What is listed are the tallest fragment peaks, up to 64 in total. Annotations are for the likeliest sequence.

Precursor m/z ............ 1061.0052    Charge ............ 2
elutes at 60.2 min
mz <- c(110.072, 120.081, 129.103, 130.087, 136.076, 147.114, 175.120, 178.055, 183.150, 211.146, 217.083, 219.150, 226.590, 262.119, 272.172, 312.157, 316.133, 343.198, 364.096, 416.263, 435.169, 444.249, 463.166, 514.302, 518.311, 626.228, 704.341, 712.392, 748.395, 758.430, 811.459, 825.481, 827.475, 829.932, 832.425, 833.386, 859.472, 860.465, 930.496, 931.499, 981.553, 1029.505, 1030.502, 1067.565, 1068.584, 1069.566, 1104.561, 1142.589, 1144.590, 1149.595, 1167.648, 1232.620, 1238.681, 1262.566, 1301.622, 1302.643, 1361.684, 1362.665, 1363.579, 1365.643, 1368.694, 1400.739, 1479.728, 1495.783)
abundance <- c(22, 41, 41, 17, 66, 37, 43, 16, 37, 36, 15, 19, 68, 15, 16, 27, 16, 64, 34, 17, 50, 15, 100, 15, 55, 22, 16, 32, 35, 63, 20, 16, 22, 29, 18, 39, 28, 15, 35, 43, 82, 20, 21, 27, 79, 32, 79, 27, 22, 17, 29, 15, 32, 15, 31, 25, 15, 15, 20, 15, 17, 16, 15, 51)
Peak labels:
imm H: 110.07
y(1)-H2O: 129.10
y(1)-NH3: 130.09
imm Y: 136.08
y(1): 147.11
internal-PSM: 316.13
b(3): 364.10
a(4): 435.17
b(4): 463.17
b(5): 626.23
y(14)^2+: 748.40
y(7): 758.43
y(15)^2+: 829.93
y(8): 859.47
y(9): 930.50
y(10): 1067.57
b(12): 1363.58
y(14): 1495.78
Suggested sequence: C[Pyro-carbamidomethyl]GYVYPSMIHATPGVQMVK, 0.40
Precursor neutral mass: 2119.996 Da

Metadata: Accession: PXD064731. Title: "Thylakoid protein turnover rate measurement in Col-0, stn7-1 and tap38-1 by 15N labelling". organism=Arabidopsis thaliana. Recorded for this sample: strain: Col-0; genotype: wild type; treatment: 15N metabolic labelling. Digestion of the proteins employed trypsin. The measurements used Orbitrap Exploris 240 as the mass spectrometer and HCD for fragmentation.